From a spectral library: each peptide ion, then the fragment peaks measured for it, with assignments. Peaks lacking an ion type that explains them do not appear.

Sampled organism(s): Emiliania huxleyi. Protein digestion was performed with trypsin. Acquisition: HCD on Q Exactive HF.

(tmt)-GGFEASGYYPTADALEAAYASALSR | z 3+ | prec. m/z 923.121
1. (120.081, 7.18) F immonium
2. (136.076, 100.00) Y immonium
3. (158.093, 6.72) y1-NH3+
4. (171.113, 9.14) int. PT-CO
5. (175.119, 25.05) y1+
6. (181.097, 22.17) int. PT-H2O
7. (199.108, 12.62) int. PT
8. (230.170, 21.11) cleaved tag
9. (243.134, 4.37) int. LE
10. (245.125, 7.74) y2-NH3+
11. (252.135, 9.41) int. PTA-H2O
12. (262.151, 17.72) y2+
13. (270.145, 4.24) int. PTA
14. (375.235, 8.75) y3+
15. (385.172, 26.66) int. PTAD
16. (446.272, 15.89) y4+
17. (456.209, 5.58) int. PTADA
18. (463.287, 4.70) a3+
19. (491.282, 8.45) b3+
20. (533.305, 18.41) y5+
21. (604.342, 14.60) y6+
22. (620.325, 17.07) b4+
23. (691.362, 5.96) b5+
24. (767.405, 12.40) y7+
25. (778.394, 5.12) b6+
26. (835.415, 17.35) b7+
27. (838.443, 10.56) y8+
28. (909.479, 9.23) y9+
29. (970.484, 10.96) a8+
30. (998.479, 19.51) b8+
31. (1038.522, 6.53) y10+
32. (1161.543, 8.20) b9+
Assignment confidence: almost certain, 99%

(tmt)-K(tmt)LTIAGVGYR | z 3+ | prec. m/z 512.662
1. (112.087, 5.09) R-NH3 immonium
2. (136.076, 28.17) Y immonium
3. (158.093, 14.22) y1-NH3+
4. (175.119, 33.81) y1+
5. (230.170, 100.00) cleaved tag
6. (294.218, 15.25) b1++
7. (350.760, 8.86) b2++
8. (378.177, 4.80) y3-NH3+
9. (401.284, 26.42) b3++
10. (457.825, 8.91) b4++
11. (493.344, 9.60) b5++
12. (521.855, 23.05) b6++
13. (551.294, 6.70) y5+
14. (599.900, 4.99) b8++
15. (622.331, 9.03) y6+
Assignment confidence: almost certain, 99%

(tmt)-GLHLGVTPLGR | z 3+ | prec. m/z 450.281
1. (110.072, 85.45) H immonium
2. (158.093, 9.33) y1-NH3+
3. (171.113, 5.73) int. LG
4. (175.119, 21.83) y1+
5. (183.149, 20.53) int. PL-CO
6. (211.144, 9.62) int. PL
7. (215.114, 4.84) y2-NH3+
8. (221.643, 5.82) y4++
9. (230.170, 66.26) cleaved tag
10. (232.141, 5.97) y2+
11. (268.166, 6.00) int. PLG
12. (269.171, 40.19) b3++
13. (287.192, 39.01) b1+
14. (325.713, 7.11) b4++
15. (345.226, 6.10) y3+
16. (354.224, 15.94) b5++
17. (372.281, 43.95) a2+
18. (400.276, 100.00) b2+
19. (425.251, 10.35) y4-NH3+
20. (442.278, 29.98) y4+
21. (509.340, 20.85) a3+
22. (537.335, 44.46) b3+
23. (543.325, 8.45) y5+
24. (699.415, 15.71) y7+
Assignment confidence: almost certain, 99%